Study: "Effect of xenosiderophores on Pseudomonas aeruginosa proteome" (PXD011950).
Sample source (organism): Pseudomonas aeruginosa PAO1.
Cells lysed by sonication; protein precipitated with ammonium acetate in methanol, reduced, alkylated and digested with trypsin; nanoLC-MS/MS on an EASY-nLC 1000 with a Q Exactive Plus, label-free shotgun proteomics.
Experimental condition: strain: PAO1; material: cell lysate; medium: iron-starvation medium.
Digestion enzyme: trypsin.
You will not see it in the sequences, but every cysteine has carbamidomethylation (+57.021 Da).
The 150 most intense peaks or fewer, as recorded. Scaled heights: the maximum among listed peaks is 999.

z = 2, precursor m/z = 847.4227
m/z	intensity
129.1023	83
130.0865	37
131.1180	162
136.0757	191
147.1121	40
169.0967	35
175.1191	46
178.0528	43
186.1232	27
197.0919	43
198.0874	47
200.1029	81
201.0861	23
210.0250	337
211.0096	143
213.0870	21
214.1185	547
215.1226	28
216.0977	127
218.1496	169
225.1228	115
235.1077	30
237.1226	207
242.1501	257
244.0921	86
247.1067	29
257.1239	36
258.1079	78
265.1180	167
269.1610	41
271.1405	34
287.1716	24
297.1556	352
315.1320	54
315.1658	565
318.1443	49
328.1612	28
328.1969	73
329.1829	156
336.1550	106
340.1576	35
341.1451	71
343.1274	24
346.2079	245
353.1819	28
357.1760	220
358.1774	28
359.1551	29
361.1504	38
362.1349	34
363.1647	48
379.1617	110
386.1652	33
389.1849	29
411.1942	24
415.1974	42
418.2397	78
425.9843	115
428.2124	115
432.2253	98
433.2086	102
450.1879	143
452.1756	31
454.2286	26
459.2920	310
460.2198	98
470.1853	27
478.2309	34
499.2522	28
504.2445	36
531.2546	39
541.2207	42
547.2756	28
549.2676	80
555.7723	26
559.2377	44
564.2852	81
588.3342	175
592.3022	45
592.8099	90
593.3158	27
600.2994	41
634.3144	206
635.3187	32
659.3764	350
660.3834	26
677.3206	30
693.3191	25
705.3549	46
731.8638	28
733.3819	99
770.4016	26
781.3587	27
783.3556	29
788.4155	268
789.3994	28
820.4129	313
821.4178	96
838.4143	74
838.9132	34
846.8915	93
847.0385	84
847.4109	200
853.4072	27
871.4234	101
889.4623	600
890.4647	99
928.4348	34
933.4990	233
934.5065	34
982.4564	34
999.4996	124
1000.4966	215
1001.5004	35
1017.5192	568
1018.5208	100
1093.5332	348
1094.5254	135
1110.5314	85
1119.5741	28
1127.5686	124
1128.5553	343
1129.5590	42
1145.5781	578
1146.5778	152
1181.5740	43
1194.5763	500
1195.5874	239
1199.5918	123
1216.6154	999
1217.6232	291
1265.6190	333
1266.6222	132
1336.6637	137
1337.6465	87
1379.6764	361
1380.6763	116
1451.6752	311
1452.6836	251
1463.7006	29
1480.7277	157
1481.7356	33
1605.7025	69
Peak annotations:
129.1023 → y1-H2O
130.0865 → y1-NH3
136.0757 → immonium Y
147.1121 → y1
186.1232 → a2
197.0919 → b2-NH3
198.0874 → int. NT-H2O
200.1029 → int. AQ
201.0861 → int. EA
214.1185 → b2
215.1226 → b2 isotope
216.0977 → int. NT
218.1496 → y2
235.1077 → int. YA
237.1226 → int. TY-CO
242.1501 → int. LQ
247.1067 → int. TY-H2O
257.1239 → int. QQ
265.1180 → int. TY
287.1716 → a3
297.1556 → b3-H2O
315.1658 → b3
318.1443 → int. TYA-H2O
328.1612 → int. AQQ
328.1969 → y3-H2O
329.1829 → y3-NH3
336.1550 → int. TYA
341.1451 → int. QTE-H2O
346.2079 → y3
359.1551 → int. QTE
361.1504 → int. NTY-H2O
363.1647 → int. YAQ
379.1617 → int. NTY
459.2920 → y4
460.2198 → b4-H2O
478.2309 → b4
531.2546 → b5-H2O
549.2676 → b5
564.2852 → y10-H2O++
588.3342 → y5
600.2994 → y11-NH3++
659.3764 → y6
660.3834 → y6 isotope
677.3206 → b6
731.8638 → y13-H2O++
770.4016 → y7-H2O
788.4155 → y7
838.4143 → precursor-H2O++
838.9132 → precursor-H2O++ isotope
889.4623 → y8
890.4647 → y8 isotope
1000.4966 → y9-NH3
1001.5004 → y9-NH3 isotope
1017.5192 → y9
1018.5208 → y9 isotope
1127.5686 → y10-H2O
1128.5553 → y10-NH3
1129.5590 → y10-NH3 isotope
1145.5781 → y10
1146.5778 → y10 isotope
1199.5918 → y11-NH3
1216.6154 → y11
1217.6232 → y11 isotope
1379.6764 → y12
1380.6763 → y12 isotope
1463.7006 → y13-NH3
1480.7277 → y13
1481.7356 → y13 isotope
Potential peptides:
- VNTYAQQTEAELQAK (99%)
Modifications: none
Molecular formula: C72H116N20O27
Calculated mass: 1692.8319 Da
Precursor mass error: -0.6 ppm
Intensity explained: 59%
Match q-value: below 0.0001
Protein match: Pyocin protein (PA3866, Q9HXE0)
Precursor neutral mass: 1692.831 Da